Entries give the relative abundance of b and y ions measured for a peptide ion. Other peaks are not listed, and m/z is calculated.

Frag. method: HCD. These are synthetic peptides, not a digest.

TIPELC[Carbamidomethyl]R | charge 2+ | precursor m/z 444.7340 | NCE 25
175.12(7) y1|215.14(106) b2
335.15(8) y2|337.67(999) y5^2
394.21(3) y6^2|448.23(69) y3
577.28(53) y4|674.33(563) y5

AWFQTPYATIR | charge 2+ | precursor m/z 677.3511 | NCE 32
175.12(78) y1|258.12(884) b2
288.20(27) y2|312.18(3) y5^2
360.71(59) y6^2|389.25(47) y3
405.19(81) b3|411.23(23) y7^2
460.29(54) y4|475.26(4) y8^2
533.25(16) b4|548.79(5) y9^2
623.35(49) y5|634.30(34) b5
720.40(999) y6|821.45(543) y7
949.51(406) y8|1096.58(477) y9

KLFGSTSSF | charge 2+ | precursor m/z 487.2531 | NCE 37
166.09(999) y1|242.19(88) b2
253.12(303) y2|340.15(12) y3
389.25(61) b3|446.28(44) b4
533.31(63) b5|721.39(57) b7
808.42(38) b8

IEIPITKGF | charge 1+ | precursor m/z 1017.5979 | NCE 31
243.13(396) b2|351.20(375) y3
356.22(139) b3|452.25(491) y4
453.27(256) b4|566.35(43) b5
662.39(999) y6|667.40(61) b6
775.47(122) y7|852.52(61) b8

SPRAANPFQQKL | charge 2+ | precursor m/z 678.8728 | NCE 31
260.20(328) y2|299.16(46) b6^2
341.19(48) b3|347.69(294) b7^2
388.26(79) y3|421.22(106) b8^2
483.27(91) b5|485.25(110) b9^2
516.31(64) y4|549.28(83) b10^2
597.31(999) b6|613.33(56) b11^2
694.36(53) b7|760.44(130) y6
841.43(733) b8|969.49(825) b9
1097.55(653) b10

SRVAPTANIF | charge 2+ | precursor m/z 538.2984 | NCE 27
166.09(286) y1|244.14(10) b2
279.17(133) y2|306.68(12) b6^2
342.20(45) b7^2|343.21(11) b3
393.21(9) y3|399.22(197) b8^2
414.25(119) b4|455.76(135) b9^2
464.25(6) y4|511.30(5) b5
612.35(116) b6|662.35(24) y6
683.38(181) b7|733.39(6) y7
797.43(999) b8|910.51(194) b9

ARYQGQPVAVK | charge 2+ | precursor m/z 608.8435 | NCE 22
147.11(619) y1|246.18(465) y2
317.22(397) y3|450.74(247) b8^2
486.26(999) b9^2|513.34(354) y5
535.79(498) b10^2|704.35(625) b6
900.47(376) b8|971.51(858) b9
1070.57(822) b10

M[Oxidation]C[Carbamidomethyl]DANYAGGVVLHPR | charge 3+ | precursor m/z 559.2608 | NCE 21
175.12(41) y1|261.66(102) y4^2
272.17(356) y2|308.07(242) b2
311.20(401) y5^2|360.73(151) y6^2
389.24(218) y7^2|409.23(546) y3
417.75(594) y8^2|423.10(90) b3
453.27(371) y9^2|494.14(71) b4
522.31(673) y4|534.80(297) y10^2
591.82(285) y11^2|608.18(358) b5
621.38(999) y5|627.34(448) y12^2
684.85(982) y13^2|702.81(349) b13^2
720.45(104) y6|764.87(294) y14^2
771.24(364) b6|777.47(151) y7
834.49(733) y8|842.28(93) b7
899.30(54) b8|905.53(92) y9
956.32(347) b9|1055.39(175) b10
1154.46(59) b11